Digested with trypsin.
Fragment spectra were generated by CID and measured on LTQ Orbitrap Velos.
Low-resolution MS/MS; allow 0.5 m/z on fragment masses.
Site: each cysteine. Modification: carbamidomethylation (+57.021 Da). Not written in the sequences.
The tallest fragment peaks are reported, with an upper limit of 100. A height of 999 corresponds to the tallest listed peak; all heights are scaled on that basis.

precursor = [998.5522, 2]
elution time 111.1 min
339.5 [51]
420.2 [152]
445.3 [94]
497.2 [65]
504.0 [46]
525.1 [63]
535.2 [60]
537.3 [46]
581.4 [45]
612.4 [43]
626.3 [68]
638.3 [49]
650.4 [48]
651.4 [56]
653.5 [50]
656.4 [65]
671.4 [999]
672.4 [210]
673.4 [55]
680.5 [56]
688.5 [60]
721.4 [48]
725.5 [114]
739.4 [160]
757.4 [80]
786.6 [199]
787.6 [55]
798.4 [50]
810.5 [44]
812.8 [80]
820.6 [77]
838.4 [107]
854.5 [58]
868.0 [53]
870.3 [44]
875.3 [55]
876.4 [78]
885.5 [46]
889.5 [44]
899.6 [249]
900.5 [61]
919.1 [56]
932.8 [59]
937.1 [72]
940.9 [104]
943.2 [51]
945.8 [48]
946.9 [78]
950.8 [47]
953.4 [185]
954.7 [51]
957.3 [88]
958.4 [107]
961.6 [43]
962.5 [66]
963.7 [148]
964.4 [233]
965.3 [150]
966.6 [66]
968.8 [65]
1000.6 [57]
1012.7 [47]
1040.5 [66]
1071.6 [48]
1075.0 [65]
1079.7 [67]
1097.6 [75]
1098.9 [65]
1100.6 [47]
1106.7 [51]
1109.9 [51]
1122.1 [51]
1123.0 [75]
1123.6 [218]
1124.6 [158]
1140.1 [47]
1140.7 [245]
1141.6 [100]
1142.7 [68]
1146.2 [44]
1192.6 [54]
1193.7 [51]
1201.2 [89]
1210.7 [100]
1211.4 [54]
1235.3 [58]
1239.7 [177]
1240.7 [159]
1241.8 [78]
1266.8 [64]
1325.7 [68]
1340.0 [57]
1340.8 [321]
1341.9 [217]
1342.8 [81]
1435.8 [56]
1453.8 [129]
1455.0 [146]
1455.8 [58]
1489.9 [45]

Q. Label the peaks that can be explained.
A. 445.3 [y(4)], 671.4 [y(6)], 786.6 [y(7)], 899.6 [y(8)], 1012.7 [y(9)], 1140.7 [y(10)], 1239.7 [y(11)], 1340.8 [y(12)], 1453.8 [y(13)], 812.8 [y(15)²⁺], 656.4 [b(7)], 757.4 [b(8)], 1097.6 [b(11)], 1210.7 [b(12)], 1325.7 [b(13)], 653.5 [y(6)-H2O], 1123.6 [y(10)-NH3], 1435.8 [y(13)-H2O], 525.1 [b(6)-H2O], 638.3 [b(7)-H2O], 739.4 [b(8)-H2O], 838.4 [b(9)-H2O], 1192.6 [b(12)-H2O], 672.4 [y(6) M+1], 787.6 [y(7) M+1], 900.5 [y(8) M+1], 1124.6 [y(10)-NH3 M+1], 1141.6 [y(10) M+1], 1240.7 [y(11) M+1], 1341.9 [y(12) M+1]

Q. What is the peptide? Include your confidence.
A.
1. DAGEGLLTVQILDPEGK(+8.01)PK(+8.01), probability 0.99